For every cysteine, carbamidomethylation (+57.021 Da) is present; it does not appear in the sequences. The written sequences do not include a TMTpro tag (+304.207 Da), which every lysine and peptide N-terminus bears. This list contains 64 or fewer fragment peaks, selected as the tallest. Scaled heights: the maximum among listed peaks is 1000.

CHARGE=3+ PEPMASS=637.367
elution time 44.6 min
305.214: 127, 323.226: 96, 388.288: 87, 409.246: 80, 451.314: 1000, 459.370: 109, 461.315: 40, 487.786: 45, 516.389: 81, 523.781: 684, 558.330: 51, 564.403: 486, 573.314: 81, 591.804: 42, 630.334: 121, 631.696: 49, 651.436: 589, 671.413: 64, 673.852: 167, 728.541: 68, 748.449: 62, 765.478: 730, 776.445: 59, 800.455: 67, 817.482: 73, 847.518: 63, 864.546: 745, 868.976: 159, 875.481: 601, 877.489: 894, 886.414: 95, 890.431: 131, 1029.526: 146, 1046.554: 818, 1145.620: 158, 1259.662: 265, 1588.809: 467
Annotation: 305.214 = intact tag; 409.246 = b4++; 461.315 = b1; 523.781 = b6++; 558.330 = b2-NH3; 564.403 = y2; 573.314 = b7++; 630.334 = b8++; 631.696 = parent-NH3+++; 651.436 = y3; 671.413 = b3-NH3; 673.852 = b9++; 748.449 = y4-NH3; 765.478 = y4; 800.455 = b4-NH3; 817.482 = b4; 847.518 = y5-NH3; 864.546 = y5; 1029.526 = b6-NH3; 1046.554 = b6; 1145.620 = b7; 1259.662 = b8
Candidate peptides:
  RNLENDVNSLK - near certain
PTMs: only the fixed ones
Calculated mass: 1909.0878 Da
Explained intensity: 59%
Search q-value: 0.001
Species: Homo sapiens
Precursor neutral mass: 1909.079 Da
Residues the ladder does not order: N2-E4, N5-D6, L10-K11

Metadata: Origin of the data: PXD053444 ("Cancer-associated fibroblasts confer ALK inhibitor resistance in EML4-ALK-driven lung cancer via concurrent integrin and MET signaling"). Derived from Homo sapiens. Urea lysis, reduction/alkylation, Lys-C digestion, TMTpro 16-plex labelling, pooling, high-pH reversed-phase fractionation into 24 concatenated fractions; nanoLC C18 120-min gradient, Q Exactive HF-X, top-20 DDA. Conditions of this sample: run type: fraction series; extract: whole proteome (no phospho-enrichment); tmt channels: vehicle (DMSO) or ALK inhibitor (AL1), monoculture or coculture with fibroblasts, 4 replicates each; fraction: 14.